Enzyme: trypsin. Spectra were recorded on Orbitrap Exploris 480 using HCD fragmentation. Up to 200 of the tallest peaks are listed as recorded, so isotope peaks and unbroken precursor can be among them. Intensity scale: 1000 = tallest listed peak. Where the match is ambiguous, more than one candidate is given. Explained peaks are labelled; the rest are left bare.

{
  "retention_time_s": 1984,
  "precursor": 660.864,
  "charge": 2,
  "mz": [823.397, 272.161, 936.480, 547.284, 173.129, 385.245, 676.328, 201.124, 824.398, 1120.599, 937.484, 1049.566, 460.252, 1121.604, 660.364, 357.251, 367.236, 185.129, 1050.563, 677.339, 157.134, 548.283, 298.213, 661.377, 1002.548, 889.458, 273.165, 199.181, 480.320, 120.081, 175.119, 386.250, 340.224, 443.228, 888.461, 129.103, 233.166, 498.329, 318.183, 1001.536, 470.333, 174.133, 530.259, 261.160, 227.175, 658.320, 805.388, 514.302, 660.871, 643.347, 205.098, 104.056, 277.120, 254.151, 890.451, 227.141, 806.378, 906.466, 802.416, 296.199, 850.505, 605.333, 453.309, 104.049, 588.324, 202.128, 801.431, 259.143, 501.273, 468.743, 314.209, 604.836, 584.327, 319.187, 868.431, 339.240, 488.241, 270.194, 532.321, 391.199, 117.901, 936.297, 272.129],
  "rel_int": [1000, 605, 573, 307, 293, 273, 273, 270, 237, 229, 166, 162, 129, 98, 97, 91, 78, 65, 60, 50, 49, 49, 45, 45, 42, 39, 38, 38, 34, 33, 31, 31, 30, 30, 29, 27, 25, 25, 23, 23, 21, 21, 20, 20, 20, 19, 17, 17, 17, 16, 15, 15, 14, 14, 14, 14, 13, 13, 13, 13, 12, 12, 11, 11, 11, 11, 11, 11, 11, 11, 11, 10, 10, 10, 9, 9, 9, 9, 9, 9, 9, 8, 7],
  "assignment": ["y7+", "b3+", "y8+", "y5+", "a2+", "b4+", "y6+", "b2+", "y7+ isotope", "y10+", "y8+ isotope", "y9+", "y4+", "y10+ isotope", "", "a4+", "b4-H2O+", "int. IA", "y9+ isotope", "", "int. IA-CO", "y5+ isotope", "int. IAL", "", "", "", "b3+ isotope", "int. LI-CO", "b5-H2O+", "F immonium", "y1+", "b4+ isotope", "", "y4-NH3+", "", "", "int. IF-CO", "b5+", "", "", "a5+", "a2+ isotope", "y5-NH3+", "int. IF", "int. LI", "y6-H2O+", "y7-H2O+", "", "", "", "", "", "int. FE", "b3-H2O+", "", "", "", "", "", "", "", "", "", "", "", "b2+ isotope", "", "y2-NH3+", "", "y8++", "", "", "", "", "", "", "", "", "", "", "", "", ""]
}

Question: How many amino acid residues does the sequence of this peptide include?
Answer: 12 residues long.

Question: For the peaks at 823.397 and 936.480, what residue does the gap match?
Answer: Taking the difference yields 113.083, in agreement with leucine or isoleucine (L/I), residue mass 113.084.

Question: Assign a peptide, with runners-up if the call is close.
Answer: SIALIFESPSTR (99%)

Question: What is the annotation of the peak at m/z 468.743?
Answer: The identity of the m/z 468.743 peak is y8++: the last 8 residues (IFESPSTR), charge 2+.

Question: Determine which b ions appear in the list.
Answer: b2, b3, b4 and b5.

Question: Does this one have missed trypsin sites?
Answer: There are none.

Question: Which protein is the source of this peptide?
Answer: Ornithine carbamoyltransferase (argF, Q6LZS1, Methanococcus maripaludis), residues 38 to 49.